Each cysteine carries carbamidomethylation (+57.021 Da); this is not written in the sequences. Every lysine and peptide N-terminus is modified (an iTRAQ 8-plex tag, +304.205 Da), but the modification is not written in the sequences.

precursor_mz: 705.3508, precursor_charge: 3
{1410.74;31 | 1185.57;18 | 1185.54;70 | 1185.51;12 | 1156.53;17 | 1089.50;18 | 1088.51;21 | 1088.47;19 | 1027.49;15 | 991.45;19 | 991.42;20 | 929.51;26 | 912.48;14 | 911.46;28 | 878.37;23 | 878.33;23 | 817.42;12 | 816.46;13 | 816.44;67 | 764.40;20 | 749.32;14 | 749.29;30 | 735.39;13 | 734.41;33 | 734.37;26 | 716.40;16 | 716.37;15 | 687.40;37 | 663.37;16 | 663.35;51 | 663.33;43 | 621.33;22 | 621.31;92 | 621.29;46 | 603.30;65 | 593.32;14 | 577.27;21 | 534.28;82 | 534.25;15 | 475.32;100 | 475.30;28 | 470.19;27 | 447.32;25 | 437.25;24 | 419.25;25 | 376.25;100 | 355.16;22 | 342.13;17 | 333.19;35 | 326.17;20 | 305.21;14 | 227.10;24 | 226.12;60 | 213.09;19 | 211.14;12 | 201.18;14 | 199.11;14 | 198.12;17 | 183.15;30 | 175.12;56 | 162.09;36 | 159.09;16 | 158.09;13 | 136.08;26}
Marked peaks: y_1+ +R (175.12), y_3+ +VY (437.25), y_5+ +PE (663.35), y_6+ +T (764.40), y_7+ +F (911.46), b_1+ +N (419.25), b_2+ +D (534.28), b_3+ +S (621.31), b_4+ +I (734.41), y_1-NH3+ (158.09), b_3-H2O+ (603.30), b_4-H2O+ (716.40), b_8-H2O+ (1185.57), a_3+ (593.32), internal PEV (326.17), internal PQE (355.16), internal PQED (470.19), Imm-Y (136.08)
Proposed sequence: NDSIPQEDFTPEVYR
Match confidence: almost certain, 99%
Theoretical neutral mass: 2113.0271 Da
Precursor error: +1.7 ppm
Share of listed intensity explained: 33%
Backbone bonds with an ion: 9 of 14
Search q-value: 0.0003
Source protein: 1-phosphatidylinositol 4,5-bisphosphate phosphodiesterase (PLCB1, A0ABI7X739)
Organism: Felis catus

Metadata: Material from Felis catus was analysed. Conditions of this sample: time: 7 days post-infection. The peptides result from digestion with trypsin. Instrument = TripleTOF 5600.